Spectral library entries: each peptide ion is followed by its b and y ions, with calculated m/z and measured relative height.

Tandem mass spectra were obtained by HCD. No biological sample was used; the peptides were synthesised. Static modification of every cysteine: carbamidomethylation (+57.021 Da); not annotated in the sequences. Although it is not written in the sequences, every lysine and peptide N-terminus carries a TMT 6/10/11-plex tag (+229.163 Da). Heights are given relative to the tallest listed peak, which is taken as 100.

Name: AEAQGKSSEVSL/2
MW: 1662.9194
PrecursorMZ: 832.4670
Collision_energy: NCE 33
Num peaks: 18
219.1339 2 y2+
301.2073 15 b1+
430.2499 21 b2+
501.2870 11 b3+
522.3161 14 b6++
565.8322 10 b7++
609.3481 11 b8++
629.3456 11 b4+
673.8694 100 b9++
686.3671 3 b5+
723.4036 81 b10++
766.9197 45 b11++
978.5669 1 y7+
1035.5884 8 y8+
1043.6250 1 b6+
1163.6470 4 y9+
1234.6841 7 y10+
1363.7267 5 y11+

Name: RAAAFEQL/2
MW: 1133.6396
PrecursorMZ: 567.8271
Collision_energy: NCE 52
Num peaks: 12
132.1019 96 y1+
260.1605 3 y2+
300.1950 52 b4++
373.7292 28 b5++
386.2713 82 b1+
438.2505 22 b6++
457.3084 33 b2+
502.2798 3 b7++
528.3455 80 b3+
599.3827 100 b4+
746.4510 23 b5+
875.4937 12 b6+

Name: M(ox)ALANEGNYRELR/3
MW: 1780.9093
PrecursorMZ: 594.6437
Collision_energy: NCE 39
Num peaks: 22
175.1190 59 y1+
288.2030 100 y2+
368.7086 7 y5++
377.2056 8 b1+
417.2456 13 y3+
425.7301 2 y6++
448.2427 16 b2+
454.2408 65 y7++
518.7621 4 y8++
561.3268 11 b3+
575.7836 5 y9++
611.3022 11 y10++
632.3639 7 b4+
667.8442 12 y11++
703.3628 42 y12++
736.4100 1 y5+
746.4068 5 b5+
747.8641 3 b11++
875.4494 1 b6+
907.4744 3 y7+
1150.5599 1 y9+
1221.5970 1 y10+

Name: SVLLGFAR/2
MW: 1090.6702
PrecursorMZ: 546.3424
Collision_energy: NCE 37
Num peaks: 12
175.1190 100 y1+
317.2022 25 b1+
416.2707 22 b2+
450.2459 12 y4+
529.3547 56 b3+
563.3300 17 y5+
642.4388 39 b4+
676.4141 27 y6+
699.4603 100 b5+
775.4825 23 y7+
846.5287 43 b6+
917.5658 31 b7+

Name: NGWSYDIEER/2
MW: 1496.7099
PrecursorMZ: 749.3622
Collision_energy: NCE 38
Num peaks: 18
175.1190 87 y1+
304.1616 100 y2+
344.2131 35 b1+
401.2346 29 b2+
433.2041 8 y3+
546.2882 96 y4+
587.3139 27 b3+
661.3151 8 y5+
674.3459 29 b4+
824.3785 5 y6+
837.4092 8 b5+
911.4105 13 y7+
952.4362 92 b6+
1065.5203 10 b7+
1097.4899 6 y8+
1154.5112 13 y9+
1194.5629 14 b8+
1323.6055 9 b9+

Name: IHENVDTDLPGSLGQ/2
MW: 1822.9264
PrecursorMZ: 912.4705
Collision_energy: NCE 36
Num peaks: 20
147.0764 13 y1+
204.0979 19 y2+
317.1819 5 y3+
343.2543 12 b1+
404.2140 2 y4+
461.2354 2 y5+
480.3132 19 b2+
519.7745 7 b7++
558.2882 47 y6+
577.2880 100 b8++
609.3558 18 b3+
633.8300 6 b9++
671.3723 2 y7+
682.3564 1 b10++
723.3987 18 b4+
822.4671 13 b5+
937.4941 18 b6+
1038.5417 3 b7+
1153.5687 63 b8+
1266.6527 22 b9+

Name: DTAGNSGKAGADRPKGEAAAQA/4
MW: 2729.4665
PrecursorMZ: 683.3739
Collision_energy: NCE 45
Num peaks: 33
218.1135 24 y2+
289.1506 5 y3+
345.1971 100 b1+
446.2448 35 b2+
448.2474 2 y11+++
517.2819 27 b3+
553.9653 5 b13+++
574.3034 24 b4+
586.3163 2 b14+++
595.3325 21 b8++
614.3540 15 y10++
630.8511 8 b9++
652.7057 2 y16+++
659.3618 10 b10++
671.8674 3 y11++
681.7164 2 y17+++
688.3463 22 b5+
694.8804 5 b11++
735.8967 4 y13++
738.7379 7 y19+++
752.3938 39 b12++
762.4169 24 y20+++
767.4236 12 b17+++
771.4153 5 y14++
775.3784 7 b6+
791.1026 10 b18+++
814.7817 12 b19+++
830.4444 8 b13++
832.3998 9 b7+
838.4607 5 b20+++
1071.5996 11 y9+
1107.6031 4 y19++
1143.1217 5 y20++

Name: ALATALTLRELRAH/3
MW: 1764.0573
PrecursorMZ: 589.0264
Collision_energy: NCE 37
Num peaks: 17
156.0768 100 y1+
227.1139 11 y2+
301.2073 18 b1+
383.2150 5 y3+
414.2914 12 b2+
485.3285 10 b3+
496.2990 20 y4+
570.8687 10 b9++
586.3762 25 b4+
625.3416 11 y5+
635.3900 14 b10++
657.4133 47 b5+
676.3939 8 y12++
691.9321 9 b11++
732.9359 8 y13++
770.4974 19 b6+
871.5450 6 b7+

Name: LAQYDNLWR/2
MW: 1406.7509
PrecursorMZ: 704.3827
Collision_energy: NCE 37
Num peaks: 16
175.1190 76 y1+
343.2543 49 b1+
361.1983 12 y2+
414.2914 30 b2+
474.2823 7 y3+
542.3500 44 b3+
588.3253 100 y4+
703.3522 9 y5+
705.4133 11 b4+
820.4402 66 b5+
866.4155 11 y6+
934.4832 62 b6+
994.4741 12 y7+
1047.5673 26 b7+
1065.5112 46 y8+
1233.6465 13 b8+